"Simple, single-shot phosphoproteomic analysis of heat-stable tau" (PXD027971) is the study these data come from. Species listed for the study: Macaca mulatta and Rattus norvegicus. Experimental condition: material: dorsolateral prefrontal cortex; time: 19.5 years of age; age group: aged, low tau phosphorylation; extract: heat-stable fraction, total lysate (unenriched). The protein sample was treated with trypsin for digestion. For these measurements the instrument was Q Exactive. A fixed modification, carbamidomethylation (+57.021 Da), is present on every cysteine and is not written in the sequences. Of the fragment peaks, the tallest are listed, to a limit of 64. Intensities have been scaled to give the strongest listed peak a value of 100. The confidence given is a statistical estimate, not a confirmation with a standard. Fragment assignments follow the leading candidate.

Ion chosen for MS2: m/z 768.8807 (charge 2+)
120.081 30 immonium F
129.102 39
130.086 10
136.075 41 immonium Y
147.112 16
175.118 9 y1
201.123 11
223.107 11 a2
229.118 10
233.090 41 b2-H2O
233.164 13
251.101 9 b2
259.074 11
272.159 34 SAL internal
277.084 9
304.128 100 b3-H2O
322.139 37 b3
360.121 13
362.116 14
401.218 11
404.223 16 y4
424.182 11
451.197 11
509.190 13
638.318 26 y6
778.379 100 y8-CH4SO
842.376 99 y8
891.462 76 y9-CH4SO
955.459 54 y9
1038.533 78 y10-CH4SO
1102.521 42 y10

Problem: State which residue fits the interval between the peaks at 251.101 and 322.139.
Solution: Gap: 71.038 | Match: alanine (A) | Residue mass: 71.037

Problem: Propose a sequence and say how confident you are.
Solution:
1. YSALFLGM[Oxidation]AYGATR: confident